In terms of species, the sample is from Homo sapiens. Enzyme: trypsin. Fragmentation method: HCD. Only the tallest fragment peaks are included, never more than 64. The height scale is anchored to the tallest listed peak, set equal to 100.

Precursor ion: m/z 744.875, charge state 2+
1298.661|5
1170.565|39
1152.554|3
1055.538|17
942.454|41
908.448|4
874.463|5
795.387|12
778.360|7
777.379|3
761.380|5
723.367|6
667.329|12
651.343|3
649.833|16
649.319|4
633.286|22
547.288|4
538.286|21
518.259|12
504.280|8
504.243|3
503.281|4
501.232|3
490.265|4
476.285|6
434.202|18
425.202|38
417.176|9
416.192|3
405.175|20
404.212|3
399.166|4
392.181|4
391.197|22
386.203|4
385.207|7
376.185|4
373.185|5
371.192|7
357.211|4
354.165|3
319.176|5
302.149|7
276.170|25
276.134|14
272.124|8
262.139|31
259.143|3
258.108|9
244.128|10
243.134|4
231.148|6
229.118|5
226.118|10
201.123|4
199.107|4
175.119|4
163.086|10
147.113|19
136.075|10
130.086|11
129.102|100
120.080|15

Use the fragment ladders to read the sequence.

Precursor m/z = 744.875, charge = 2+, neutral mass = 1487.735 Da.

Starting from water plus a proton (19.018), the y series reads from the C-terminus:
y1 147.113: +128.095 = K
y2 262.139: +115.026 = D
y3 425.202: +163.063 = Y
y4 538.286: +113.084 = L/I
y5 667.329: +129.043 = E
y6 795.387: +128.058 = Q
y7 942.454: +147.067 = F
y8 1055.538: +113.084 = L/I
y9 1170.565: +115.027 = D
y10 1298.661: +128.096 = K
From: last y ion; to: whole peptide (MH+); difference: 190.08 = F with the terminal +43.01

Take a proton (1.007) as the start and read the b series from the N-terminus:
b? 319.176: +318.169 = an unassigned stretch
b? 434.202: +115.026 = D
b? 547.288: +113.086 = L/I

The match is [Carbamyl]-FKDIFQEIYDK (calculated mass 1487.730 Da). The masses do not tell L from I, so that choice is not read from the ladders.

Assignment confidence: near certain, 99%
Labelled peaks: 129.102 y1-H2O | 942.454 y7 | 1170.565 y9 | 425.202 y3 | 262.139 y2 | 538.286 y4 | 405.175 internal-FQE | 147.113 y1 | 434.202 b3 | 1055.538 y8 | 649.833 y10(2+) | 120.080 Imm-F | 276.134 internal-FQ | 518.259 internal-IFQE | 795.387 y6 | 667.329 y5 | 130.086 y1-NH3 | 244.128 y2-H2O | 163.086 a1 | 136.075 Imm-Y | 258.108 internal-QE | 417.176 b3-NH3 | 504.280 internal-KDIF | 778.360 y6-NH3 | 371.192 internal-QEI | 302.149 b2-NH3 | 229.118 internal-DI | 319.176 b2 | 1298.661 y10 | 357.211 internal-KDI | 201.123 internal-DI-CO | 649.319 y5-H2O | 376.185 internal-DIF | 392.181 internal-IYD | 547.288 b4 | 243.134 internal-EI | 777.379 y6-H2O | 1152.554 y9-H2O | 416.192 b3-H2O | 504.243 internal-DIFQ